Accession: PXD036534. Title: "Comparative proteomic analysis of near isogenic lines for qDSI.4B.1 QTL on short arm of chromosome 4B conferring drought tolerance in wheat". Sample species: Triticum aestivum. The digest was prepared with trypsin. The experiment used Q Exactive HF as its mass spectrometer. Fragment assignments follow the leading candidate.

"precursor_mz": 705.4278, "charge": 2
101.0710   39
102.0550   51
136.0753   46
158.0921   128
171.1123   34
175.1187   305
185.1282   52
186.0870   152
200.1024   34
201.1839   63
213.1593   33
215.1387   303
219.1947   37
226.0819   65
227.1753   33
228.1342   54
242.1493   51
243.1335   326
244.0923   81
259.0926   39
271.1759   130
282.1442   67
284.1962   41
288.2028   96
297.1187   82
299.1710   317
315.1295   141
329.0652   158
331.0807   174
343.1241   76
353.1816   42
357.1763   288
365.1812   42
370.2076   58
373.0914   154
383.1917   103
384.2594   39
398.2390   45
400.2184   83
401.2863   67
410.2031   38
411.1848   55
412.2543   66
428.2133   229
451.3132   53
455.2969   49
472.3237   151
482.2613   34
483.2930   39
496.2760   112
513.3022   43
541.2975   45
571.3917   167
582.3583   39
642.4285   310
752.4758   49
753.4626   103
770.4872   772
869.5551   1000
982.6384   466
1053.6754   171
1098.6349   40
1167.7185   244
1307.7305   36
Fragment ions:
101.0710: imm(Q)
102.0550: imm(E)
158.0921: y1-NH3
171.1123: AV internal
175.1187: y1
185.1282: AL internal
186.0870: NA internal
200.1024: QA internal
213.1593: LV internal
215.1387: a2
226.0819: EN-H2O internal
227.1753: LL internal
228.1342: VQ internal
242.1493: AVA internal
243.1335: b2
244.0923: EN internal
271.1759: y2-NH3
284.1962: ALV internal
288.2028: y2
297.1187: ENA-H2O internal
299.1710: NAL internal
315.1295: ENA internal
357.1763: b3
370.2076: QAVA internal
384.2594: y3-NH3
398.2390: NALV internal
400.2184: a4
401.2863: y3
410.2031: b4-H2O
411.1848: b4-NH3
412.2543: ALVQ internal
428.2133: b4
455.2969: y4-NH3
472.3237: y4
513.3022: a5
541.2975: b5
571.3917: y5
642.4285: y6
753.4626: y7-NH3
770.4872: y7
869.5551: y8
982.6384: y9
1053.6754: y10
1167.7185: y11
Sequence: LENALVQAVALLR
Confidence in the match: near certain
Close rivals: -
Theoretical neutral mass: 1408.8402 Da
Mass error: +0.6 ppm
Share of listed intensity explained: 83%
Bonds covered: 11 of 12
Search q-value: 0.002
Measured neutral mass: 1408.841 Da